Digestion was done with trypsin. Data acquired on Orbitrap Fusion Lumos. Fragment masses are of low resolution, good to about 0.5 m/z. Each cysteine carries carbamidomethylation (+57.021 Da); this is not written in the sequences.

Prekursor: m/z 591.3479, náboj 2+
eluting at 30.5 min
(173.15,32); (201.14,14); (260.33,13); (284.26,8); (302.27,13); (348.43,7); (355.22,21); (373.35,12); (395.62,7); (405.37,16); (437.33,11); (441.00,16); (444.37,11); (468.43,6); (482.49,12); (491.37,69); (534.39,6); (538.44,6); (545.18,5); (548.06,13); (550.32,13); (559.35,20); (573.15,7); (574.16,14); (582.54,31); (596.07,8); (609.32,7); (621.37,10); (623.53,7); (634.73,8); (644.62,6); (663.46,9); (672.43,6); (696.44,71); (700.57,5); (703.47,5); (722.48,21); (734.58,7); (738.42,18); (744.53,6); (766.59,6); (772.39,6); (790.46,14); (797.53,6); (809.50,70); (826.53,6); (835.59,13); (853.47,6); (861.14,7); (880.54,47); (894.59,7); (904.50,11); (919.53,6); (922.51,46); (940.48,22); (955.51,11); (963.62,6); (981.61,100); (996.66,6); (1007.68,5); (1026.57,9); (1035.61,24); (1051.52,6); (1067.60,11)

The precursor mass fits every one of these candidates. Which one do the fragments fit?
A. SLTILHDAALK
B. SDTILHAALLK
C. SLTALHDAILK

C fits best.

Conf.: 99%
Assigned peaks: {"a2+": 173.15, "b2+": 201.14, "y2+": 260.33, "b3-H2O+": 284.26, "b3+": 302.27, "b4-H2O+": 355.22, "y3+": 373.35, "y7++ or b8++": 405.37, "y8++": 441.00, "y4+": 444.37, "b5-H2O+": 468.43, "y9-H2O++": 482.49, "y9++": 491.37, "y10++": 548.06, "y5+": 559.35, "precursor-H2O++": 582.54, "y6+": 696.44, "b7+": 738.42, "y7+": 809.50, "y8+": 880.54, "a9+": 894.59, "b9-H2O+": 904.50, "b9+": 922.51, "y9-H2O+": 963.62, "y9+": 981.61, "a10+": 1007.68, "b10+": 1035.61}